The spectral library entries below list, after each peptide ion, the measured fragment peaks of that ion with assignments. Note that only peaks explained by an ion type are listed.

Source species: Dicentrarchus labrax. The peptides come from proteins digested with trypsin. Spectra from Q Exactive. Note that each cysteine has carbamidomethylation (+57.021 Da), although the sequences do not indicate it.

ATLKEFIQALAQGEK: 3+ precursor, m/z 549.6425
120.081 294 imm F
129.102 642 y1-H2O
130.086 129 y1-NH3
145.097 195 a2
147.113 214 y1
155.082 114 b2-H2O
157.134 167 int(AL-CO)
173.092 216 b2
185.129 161 int(AL)
200.103 190 int(QA)
242.150 76 int(IQ)
242.186 124 int(LK)
258.145 110 y2-H2O
268.166 124 b3-H2O
277.119 73 int(EF)
313.187 98 int(IQA)
333.177 480 y3
384.224 78 int(QALA)
405.212 114 int(KEF)
413.725 149 y8-H2O(2+)
414.272 89 b4
443.225 127 y4-H2O
444.208 244 y4-NH3
461.236 260 y4
518.299 206 int(LKEF)
525.303 136 b5-H2O
532.273 999 y5
543.313 221 b5
645.357 662 y6
662.387 101 a6
672.371 77 b6-H2O
690.382 812 b6
716.394 934 y7
803.466 331 b7
827.427 411 y8-NH3
844.452 269 y8
Probability: 99%

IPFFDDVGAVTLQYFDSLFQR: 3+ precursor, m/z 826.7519
175.119 393 y1
187.144 228 int(TL-CO)
215.139 249 int(TL)
303.176 254 y2
450.246 271 y3
650.362 978 y5
765.387 899 y6
834.405 264 b7
891.432 369 b8
912.457 995 y7
962.459 561 b9
1075.519 999 y8
1144.567 315 b11-H2O
1186.553 414 y9-NH3
1203.576 655 y9
Probability: 99%

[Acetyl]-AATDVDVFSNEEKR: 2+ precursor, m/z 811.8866
120.081 804 imm F
175.119 296 y1
185.092 475 b2
268.129 371 b3-H2O
270.108 344 int(ATD-H2O)
288.119 319 int(ATD)
303.214 208 y2
383.156 438 b4-H2O
401.167 401 b4
762.373 474 y6
909.443 999 y7
1008.518 183 y8
1009.515 184 y8 13C
1123.538 765 y9
1222.613 195 y10
1337.635 334 y11
Probability: 99%

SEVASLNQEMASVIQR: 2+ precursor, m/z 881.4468
175.119 365 y1
189.087 227 a2
217.082 999 b2
303.177 203 y2
316.150 386 b3
341.218 242 int(VIQ)
602.363 412 y5
673.397 290 y6
804.438 338 y7
933.482 468 y8
1061.538 333 y9
1175.582 977 y10
1375.692 340 y12
Probability: 99%

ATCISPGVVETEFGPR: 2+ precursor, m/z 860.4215
133.043 255 imm C(cam)
155.081 59 b2-H2O
175.119 117 y1
224.103 128 int(SPG-H2O)
242.113 71 int(SPG)
246.127 125 int(CI-CO)
274.122 61 int(CI)
315.112 359 b3-H2O
328.186 111 int(VVE)
333.122 183 b3
343.143 52 int(CIS-H2O)
355.197 99 int(ISPG)
361.153 128 int(CIS)
476.262 61 y4
515.228 48 b5-H2O
594.306 58 y11(2+)
706.351 77 y6
835.392 113 y7
934.462 245 y8
1016.511 295 y9-NH3
1090.552 113 y10
1187.604 999 y11
1274.637 504 y12
1387.720 97 y13
Probability: 99%